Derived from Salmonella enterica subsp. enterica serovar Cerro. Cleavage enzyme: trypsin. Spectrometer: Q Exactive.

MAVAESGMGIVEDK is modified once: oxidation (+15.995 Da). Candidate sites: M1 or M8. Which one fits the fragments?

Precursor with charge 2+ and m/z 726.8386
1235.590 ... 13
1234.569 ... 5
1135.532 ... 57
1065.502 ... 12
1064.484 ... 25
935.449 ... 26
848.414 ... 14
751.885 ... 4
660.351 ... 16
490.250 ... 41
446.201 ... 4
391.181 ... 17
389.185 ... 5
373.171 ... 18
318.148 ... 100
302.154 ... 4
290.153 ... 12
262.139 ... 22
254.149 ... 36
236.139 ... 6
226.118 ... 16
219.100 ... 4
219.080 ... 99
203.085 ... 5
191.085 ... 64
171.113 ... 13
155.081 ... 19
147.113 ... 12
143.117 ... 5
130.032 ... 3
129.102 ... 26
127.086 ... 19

For b2 at 219.080, b3 at 318.148 and y11 at 1135.532, M1 gives a match and placement on M8 gives none. Modification site M1, peptide M[Oxidation]AVAESGMGIVEDK.

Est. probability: 99%
Ion assignments: y1-H2O = 129.10; AV-CO internal = 143.12; y1 = 147.11; b2-CH4SO = 155.08; AV internal = 171.11; a2 = 191.09; b2 = 219.08; b3-CH4SO = 254.15; y2 = 262.14; a3 = 290.15; MGI internal = 302.15; b3 = 318.15; y3-H2O = 373.17; b4 = 389.19; y3 = 391.18; y4 = 490.25; y6 = 660.35; y8 = 848.41; y9 = 935.45; y10 = 1064.48; y11 = 1135.53